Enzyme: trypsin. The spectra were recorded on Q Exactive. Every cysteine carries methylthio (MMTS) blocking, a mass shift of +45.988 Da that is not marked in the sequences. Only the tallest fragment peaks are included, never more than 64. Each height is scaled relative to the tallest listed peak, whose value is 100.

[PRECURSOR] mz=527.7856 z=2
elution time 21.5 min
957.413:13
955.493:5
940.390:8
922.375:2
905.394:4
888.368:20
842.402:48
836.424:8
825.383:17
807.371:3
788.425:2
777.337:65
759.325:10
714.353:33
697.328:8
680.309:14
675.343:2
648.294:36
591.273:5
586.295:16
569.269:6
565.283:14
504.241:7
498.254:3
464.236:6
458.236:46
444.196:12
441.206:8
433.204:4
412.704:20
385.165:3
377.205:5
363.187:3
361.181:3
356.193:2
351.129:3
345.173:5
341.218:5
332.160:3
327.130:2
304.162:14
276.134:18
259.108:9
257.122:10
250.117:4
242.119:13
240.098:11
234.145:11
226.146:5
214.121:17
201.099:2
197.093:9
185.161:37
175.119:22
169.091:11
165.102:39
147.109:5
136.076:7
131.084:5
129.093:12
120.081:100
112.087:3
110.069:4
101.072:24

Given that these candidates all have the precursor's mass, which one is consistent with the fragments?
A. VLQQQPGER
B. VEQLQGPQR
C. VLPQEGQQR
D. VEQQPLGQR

The answer is A, VLQQQPGER.

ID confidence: 99%
Labelled peaks:
- 101.072: Imm-Q
- 112.087: Imm-R-NH3
- 175.119: y1
- 304.162: y2
- 341.218: b3
- 361.181: y3
- 412.704: y7-H2O(2+)
- 441.206: y4-NH3
- 458.236: y4
- 569.269: y5-NH3
- 586.295: y5
- 697.328: y6-NH3
- 714.353: y6
- 825.383: y7-NH3
- 955.493: y8
Likely also present: FQEGSAEER (2+, m/z 526.74): b2 276.134, y3 433.204, y4 504.241, y5 591.273, y6 648.294, y7 777.337, y8 905.394